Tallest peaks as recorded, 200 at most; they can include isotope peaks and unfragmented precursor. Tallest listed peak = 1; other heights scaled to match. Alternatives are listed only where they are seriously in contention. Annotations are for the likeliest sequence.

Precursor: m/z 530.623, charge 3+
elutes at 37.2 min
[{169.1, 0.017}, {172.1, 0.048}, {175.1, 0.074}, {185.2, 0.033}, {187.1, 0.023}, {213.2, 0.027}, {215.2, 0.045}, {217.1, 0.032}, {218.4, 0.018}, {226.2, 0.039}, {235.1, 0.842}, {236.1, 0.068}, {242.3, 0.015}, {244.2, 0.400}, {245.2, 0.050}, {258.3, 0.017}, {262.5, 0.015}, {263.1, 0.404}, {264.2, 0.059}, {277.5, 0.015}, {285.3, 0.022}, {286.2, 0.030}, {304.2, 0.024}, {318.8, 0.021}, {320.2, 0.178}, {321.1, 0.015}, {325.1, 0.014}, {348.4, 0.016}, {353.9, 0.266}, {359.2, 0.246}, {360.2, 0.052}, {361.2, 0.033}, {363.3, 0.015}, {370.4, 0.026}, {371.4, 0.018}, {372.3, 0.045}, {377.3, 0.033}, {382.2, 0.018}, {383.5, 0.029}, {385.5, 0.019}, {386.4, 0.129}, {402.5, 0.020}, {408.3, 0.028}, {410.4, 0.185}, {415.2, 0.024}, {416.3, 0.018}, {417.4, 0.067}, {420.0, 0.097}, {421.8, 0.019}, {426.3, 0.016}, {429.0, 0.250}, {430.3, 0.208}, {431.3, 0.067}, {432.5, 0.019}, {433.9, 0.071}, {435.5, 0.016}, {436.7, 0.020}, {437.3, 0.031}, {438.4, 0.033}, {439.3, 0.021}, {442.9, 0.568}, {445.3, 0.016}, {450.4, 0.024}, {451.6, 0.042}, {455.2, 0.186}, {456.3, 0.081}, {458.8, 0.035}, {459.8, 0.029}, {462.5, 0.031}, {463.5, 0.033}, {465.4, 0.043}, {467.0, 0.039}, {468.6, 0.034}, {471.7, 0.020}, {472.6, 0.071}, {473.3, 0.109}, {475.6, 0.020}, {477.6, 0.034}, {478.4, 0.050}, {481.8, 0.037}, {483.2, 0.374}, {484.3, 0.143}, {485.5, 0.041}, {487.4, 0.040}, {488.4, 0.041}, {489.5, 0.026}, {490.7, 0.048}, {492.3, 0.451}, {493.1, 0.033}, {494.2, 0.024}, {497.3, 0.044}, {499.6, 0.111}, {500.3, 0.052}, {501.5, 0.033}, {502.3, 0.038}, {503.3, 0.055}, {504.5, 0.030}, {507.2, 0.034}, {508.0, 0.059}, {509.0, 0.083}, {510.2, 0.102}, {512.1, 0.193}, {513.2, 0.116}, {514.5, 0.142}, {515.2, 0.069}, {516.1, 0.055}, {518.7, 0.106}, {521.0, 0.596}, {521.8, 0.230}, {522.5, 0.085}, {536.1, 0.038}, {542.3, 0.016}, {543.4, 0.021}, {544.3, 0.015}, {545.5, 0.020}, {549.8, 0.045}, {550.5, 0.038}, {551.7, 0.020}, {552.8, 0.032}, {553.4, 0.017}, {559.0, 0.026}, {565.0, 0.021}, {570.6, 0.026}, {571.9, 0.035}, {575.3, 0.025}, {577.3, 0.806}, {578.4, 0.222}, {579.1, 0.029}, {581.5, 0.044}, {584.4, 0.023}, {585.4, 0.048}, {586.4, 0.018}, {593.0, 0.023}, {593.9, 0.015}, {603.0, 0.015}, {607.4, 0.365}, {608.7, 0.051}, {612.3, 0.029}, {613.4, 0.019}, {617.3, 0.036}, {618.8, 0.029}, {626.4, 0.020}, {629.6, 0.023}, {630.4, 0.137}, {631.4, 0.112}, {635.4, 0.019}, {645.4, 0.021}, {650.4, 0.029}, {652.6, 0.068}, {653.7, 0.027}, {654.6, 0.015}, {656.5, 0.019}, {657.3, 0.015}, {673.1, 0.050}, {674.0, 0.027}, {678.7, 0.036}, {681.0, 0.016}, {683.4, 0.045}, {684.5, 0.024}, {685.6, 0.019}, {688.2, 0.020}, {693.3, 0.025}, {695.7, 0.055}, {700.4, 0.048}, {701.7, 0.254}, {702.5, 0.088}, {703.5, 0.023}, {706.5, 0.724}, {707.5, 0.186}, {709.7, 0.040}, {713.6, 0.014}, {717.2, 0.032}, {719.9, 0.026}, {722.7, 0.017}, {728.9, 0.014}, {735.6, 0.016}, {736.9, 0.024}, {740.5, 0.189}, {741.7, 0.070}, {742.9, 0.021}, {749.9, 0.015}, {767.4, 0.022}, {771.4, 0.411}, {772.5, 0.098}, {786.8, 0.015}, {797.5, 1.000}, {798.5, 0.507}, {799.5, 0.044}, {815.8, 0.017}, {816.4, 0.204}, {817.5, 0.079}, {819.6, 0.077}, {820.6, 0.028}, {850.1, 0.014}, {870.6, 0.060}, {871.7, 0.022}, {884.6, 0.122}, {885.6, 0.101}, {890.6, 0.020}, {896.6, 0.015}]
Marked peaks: [(353.9, "y6++"), (386.4, "b7++"), (410.4, "y7++"), (442.9, "b8++"), (492.3, "y4"), (493.1, "y4 M+1"), (585.4, "b5"), (586.4, "b5 M+1"), (607.4, "y5"), (700.4, "b6"), (706.5, "y6"), (707.5, "y6 M+1"), (771.4, "b7"), (772.5, "b7 M+1"), (819.6, "y7"), (820.6, "y7 M+1"), (884.6, "b8"), (890.6, "y8")]
First choice: SIRVEDAIVDPTFK
Confidence in the match: near certain, 99%
Lower-ranked matches: none in contention
PTMs: none
Monoisotopic mass: 1588.8461 Da
Backbone bonds with an ion: 6 of 13
Protein match: Trans-sialidase (Tb09.211.4510, Q38D60)
Position in protein: 31-44
Species: Trypanosoma brucei
Measured neutral mass: 1588.847 Da
Order not shown by the fragments: S1-E5, P11-K14

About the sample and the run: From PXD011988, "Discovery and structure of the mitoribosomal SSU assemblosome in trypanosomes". Species sampled: Trypanosoma brucei brucei TREU927. Sample details: strain: TREU927; material: affinity-purified mitoribosomal small subunit assembly intermediate. The protease used was trypsin. The peptides were measured on LTQ Orbitrap Elite. Fragment m/z values are accurate only to about 0.5.